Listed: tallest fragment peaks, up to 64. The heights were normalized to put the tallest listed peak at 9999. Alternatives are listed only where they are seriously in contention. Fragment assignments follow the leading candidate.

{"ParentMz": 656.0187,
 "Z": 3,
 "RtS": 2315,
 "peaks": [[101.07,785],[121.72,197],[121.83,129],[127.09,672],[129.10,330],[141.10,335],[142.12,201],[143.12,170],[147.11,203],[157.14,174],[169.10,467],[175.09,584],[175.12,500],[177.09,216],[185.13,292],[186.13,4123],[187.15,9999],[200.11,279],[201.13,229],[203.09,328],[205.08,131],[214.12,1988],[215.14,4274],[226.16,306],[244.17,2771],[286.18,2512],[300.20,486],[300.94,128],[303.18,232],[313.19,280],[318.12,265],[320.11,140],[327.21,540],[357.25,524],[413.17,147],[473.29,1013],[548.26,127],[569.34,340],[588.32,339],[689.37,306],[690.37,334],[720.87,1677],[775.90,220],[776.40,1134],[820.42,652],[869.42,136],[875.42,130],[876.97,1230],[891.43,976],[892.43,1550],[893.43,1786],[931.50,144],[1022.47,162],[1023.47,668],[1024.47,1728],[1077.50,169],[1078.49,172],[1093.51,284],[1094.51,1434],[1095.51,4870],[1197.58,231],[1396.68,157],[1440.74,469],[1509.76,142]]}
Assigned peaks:
147.11  y(1) +K
244.17  y(2) +P
357.25  y(3) +I
569.34  y(5) +PD
1440.74  y(13)
720.87  y(13)^2+
820.42  y(15)^2+ +AQ
876.97  y(16)^2+ +I
214.12  b(2) +NV
327.21  b(3) +I
129.10  y(1)-H2O
226.16  y(2)-H2O
775.90  y(14)-H2O^2+
776.40  y(14)-NH3^2+
186.13  a(2)
313.19  internal IAQ
413.17  internal PEAD
101.07  imm. Q
ID: NVIAQPEADKETTPDIPK - fairly high, 90%
PTMs: none
Elemental formula: C85H140N22O31
Calculated monoisotopic mass: 1965.0055 Da
Error: +14.6 ppm
Matched intensity: 31%
Backbone bonds with an ion: 7 of 17
Taxon: Leuconostoc gasicomitatum
Measured neutral mass: 1965.034 Da
Termini: one end was not made by the enzyme
Order not shown by the fragments: N1-V2, A4-Q5, P6-T13, P14-D15

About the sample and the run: Recorded for this sample: material: bacterial cells; medium: meat simulation medium; time: exponential growth phase. The peptides result from digestion with trypsin. Acquired on Q Exactive HF-X with HCD.